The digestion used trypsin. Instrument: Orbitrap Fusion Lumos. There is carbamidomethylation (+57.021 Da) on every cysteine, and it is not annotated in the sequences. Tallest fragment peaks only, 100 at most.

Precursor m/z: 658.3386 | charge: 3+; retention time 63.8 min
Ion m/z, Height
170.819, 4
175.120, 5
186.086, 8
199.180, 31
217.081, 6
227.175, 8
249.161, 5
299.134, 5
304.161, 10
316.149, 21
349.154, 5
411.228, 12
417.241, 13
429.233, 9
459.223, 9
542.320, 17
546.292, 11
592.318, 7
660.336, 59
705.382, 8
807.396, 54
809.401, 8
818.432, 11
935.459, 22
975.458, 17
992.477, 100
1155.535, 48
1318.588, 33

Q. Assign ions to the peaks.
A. 175.120 = y1, 186.086 = internal GQ, 199.180 = a2, 217.081 = internal SE, 227.175 = b2, 304.161 = y2, 316.149 = internal SEV, 417.241 = y3, 429.233 = internal ISEV, 459.223 = y7-H2O++, 542.320 = b5, 546.292 = y4, 660.336 = y5, 807.396 = y6, 935.459 = y7, 975.458 = y8-NH3, 992.477 = y8, 1155.535 = y9, 1318.588 = y10

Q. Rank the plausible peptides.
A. LISEVLYYGQFNELER
Confidence: 99%

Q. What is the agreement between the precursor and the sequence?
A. The expected m/z is 658.3387, making the error -0.1 ppm.

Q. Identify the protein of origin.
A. RE18252p (Dmel\CG5953, Q9VJK4), residues 679 to 694; the same sequence is also encoded elsewhere (other genes: 1).